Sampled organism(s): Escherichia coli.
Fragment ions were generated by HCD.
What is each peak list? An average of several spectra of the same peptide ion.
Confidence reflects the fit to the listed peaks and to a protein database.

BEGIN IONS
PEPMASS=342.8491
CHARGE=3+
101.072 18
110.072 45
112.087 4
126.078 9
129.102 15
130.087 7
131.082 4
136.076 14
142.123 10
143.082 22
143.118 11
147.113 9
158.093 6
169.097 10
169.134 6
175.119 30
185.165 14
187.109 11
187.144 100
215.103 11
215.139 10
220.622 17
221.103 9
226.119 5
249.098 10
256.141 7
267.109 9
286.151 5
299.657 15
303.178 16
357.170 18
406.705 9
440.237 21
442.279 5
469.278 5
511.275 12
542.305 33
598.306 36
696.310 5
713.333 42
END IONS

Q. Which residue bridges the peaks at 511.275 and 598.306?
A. The difference is 87.031, which corresponds to serine (S), residue mass 87.032.

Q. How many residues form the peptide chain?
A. 9 residues.

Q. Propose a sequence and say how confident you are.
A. TLVDSAHQR
Confidence in the match: 99%

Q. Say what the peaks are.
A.
101.072 imm(Q)
110.072 imm(H)
112.087 imm(R-NH3)
158.093 y(1)-NH3
175.119 y(1)
187.109 int VD-CO
187.144 a(2)
215.103 int VD
215.139 b(2)
220.622 y(3)²⁺
256.141 y(4)²⁺
286.151 y(2)-NH3
299.657 y(5)²⁺
303.178 y(2)
357.170 y(6)²⁺
406.705 y(7)²⁺
440.237 y(3)
511.275 y(4)
598.306 y(5)
696.310 y(6)-NH3
713.333 y(6)

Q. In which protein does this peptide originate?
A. Periplasmic alpha-amylase (malS, P25718), residues 295 to 303.

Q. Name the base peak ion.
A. At m/z 187.144: a(2), corresponding to the first 2 residues (TL), charge 1+, minus CO.

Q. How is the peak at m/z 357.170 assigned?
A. The signal at m/z 357.170 corresponds to y(6)²⁺, namely the last 6 residues (DSAHQR), charge 2+.